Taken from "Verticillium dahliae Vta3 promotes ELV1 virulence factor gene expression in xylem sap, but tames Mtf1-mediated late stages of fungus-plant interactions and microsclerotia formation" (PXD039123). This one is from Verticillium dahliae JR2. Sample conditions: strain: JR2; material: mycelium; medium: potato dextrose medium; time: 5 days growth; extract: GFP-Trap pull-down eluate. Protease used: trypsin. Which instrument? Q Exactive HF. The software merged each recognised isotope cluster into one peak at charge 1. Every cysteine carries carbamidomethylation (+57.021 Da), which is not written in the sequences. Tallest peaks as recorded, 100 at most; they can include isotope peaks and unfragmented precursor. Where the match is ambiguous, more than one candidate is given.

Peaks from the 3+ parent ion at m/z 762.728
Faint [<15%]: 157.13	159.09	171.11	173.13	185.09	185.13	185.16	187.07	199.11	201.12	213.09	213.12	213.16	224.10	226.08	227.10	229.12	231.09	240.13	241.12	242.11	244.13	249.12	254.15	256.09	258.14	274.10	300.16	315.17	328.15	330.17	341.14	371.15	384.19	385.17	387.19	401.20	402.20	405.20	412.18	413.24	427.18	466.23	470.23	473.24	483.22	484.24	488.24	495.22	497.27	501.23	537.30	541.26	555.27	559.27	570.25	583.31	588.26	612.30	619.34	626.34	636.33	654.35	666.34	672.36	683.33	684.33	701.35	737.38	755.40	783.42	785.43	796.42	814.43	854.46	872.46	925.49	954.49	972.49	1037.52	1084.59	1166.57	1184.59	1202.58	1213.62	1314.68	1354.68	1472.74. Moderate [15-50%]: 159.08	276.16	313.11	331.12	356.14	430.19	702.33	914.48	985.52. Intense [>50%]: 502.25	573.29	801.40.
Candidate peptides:
#1 DASGVASLLGTTEVAIVEAPEEK - confident
PTMs: none | Calculated mass: 2285.1638 Da | Bond coverage: 19 of 22 | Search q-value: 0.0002 | Precursor neutral mass: 2285.162 Da | Residues whose order the peaks leave open: D1-A2, G10-T11, E22-K23
Identified fragments:
- 157.13: AI-CO internal
- 159.08: a2
- 171.11: VA internal
- 173.13: SL-CO internal
- 185.13: AI internal
- 185.16: IV-CO internal
- 187.07: b2
- 199.11: PE-CO internal
- 201.12: SL internal
- 213.16: IV internal
- 227.10: PE internal
- 229.12: EV internal
- 244.13: SGV internal
- 256.09: b3-H2O
- 258.14: y2-H2O
- 274.10: b3
- 276.16: y2
- 300.16: EVA internal
- 313.11: b4-H2O
- 315.17: ASGV internal
- 330.17: TEV internal
- 331.12: b4
- 356.14: PEE internal
- 387.19: y3-H2O
- 401.20: y7++
- 402.20: a5
- 405.20: y3
- 412.18: b5-H2O
- 413.24: EVAI internal
- 427.18: EAPE internal
- 430.19: b5
- 473.24: a6
- 483.22: b6-H2O
- 484.24: y4-H2O
- 501.23: b6
- 502.25: y4
- 570.25: b7-H2O
- 573.29: y5
- 588.26: b7
- 683.33: b8-H2O
- 684.33: y6-H2O
- 701.35: b8
- 702.33: y6
- 796.42: b9-H2O
- 801.40: y7
- 814.43: b9
- 914.48: y8
- 954.49: b11-H2O
- 972.49: b11
- 985.52: y9
- 1084.59: y10
- 1184.59: b13-H2O
- 1213.62: y11
- 1314.68: y12
- 1354.68: b15-H2O
- 1472.74: y14